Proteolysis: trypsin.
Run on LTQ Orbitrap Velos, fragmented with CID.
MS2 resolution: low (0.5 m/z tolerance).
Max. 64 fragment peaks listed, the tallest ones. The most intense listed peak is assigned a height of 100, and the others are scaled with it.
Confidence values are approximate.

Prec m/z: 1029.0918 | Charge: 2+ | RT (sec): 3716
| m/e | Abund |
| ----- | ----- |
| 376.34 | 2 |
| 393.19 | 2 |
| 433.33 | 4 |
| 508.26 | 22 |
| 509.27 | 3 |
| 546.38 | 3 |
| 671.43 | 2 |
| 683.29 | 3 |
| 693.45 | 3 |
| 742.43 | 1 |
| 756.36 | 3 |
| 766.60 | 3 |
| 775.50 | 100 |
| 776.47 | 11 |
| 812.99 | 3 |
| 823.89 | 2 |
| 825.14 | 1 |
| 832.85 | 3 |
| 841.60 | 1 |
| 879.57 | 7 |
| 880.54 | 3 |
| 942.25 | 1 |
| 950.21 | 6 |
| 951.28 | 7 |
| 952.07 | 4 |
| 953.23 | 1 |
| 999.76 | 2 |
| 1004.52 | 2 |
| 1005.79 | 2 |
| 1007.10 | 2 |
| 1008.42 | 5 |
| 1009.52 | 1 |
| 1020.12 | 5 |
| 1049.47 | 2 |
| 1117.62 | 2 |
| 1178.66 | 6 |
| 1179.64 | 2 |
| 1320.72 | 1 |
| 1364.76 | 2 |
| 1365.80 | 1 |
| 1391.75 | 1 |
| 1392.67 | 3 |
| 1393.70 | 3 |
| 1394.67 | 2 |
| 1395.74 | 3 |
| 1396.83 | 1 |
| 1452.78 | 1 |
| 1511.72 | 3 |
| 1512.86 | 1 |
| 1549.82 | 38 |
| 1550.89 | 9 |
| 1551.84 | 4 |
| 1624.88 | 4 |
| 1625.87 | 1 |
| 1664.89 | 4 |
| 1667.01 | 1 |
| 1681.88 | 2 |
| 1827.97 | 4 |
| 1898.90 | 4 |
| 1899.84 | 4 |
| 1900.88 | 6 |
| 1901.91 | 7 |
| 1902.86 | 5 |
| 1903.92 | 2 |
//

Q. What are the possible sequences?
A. [TMT6plex]-YDPSK[TMT6plex]EWFLGK[TMT6plex]
Estimated probability: 99%

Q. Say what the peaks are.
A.
| m/z | ion |
|---|---|
| 376.34 | y1 |
| 433.33 | y2 |
| 546.38 | y3 |
| 693.45 | y4 |
| 879.57 | y5 |
| 1008.42 | y6 |
| 1549.82 | y9 |
| 775.50 | y9(2+) |
| 393.19 | b1 |
| 508.26 | b2 |
| 1178.66 | b6 |
| 1364.76 | b7 |
| 1511.72 | b8 |
| 756.36 | b8(2+) |
| 1624.88 | b9 |
| 812.99 | b9(2+) |
| 1681.88 | b10 |
| 766.60 | y9-H2O(2+) |
| 1020.12 | precursor-H2O(2+) |
| 509.27 | b2+i |
| 880.54 | y5+i |
| 1009.52 | y6+i |
| 1179.64 | b6+i |
| 1512.86 | b8+i |
| 1550.89 | y9+i |
| 1625.87 | b9+i |

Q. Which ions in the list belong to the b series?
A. b1, b2, b6, b7, b8, b9 and b10.

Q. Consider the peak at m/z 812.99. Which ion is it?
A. For m/z 812.99, the assignment is b9(2+): the first 9 residues (YDPSKEWFL), charge 2+.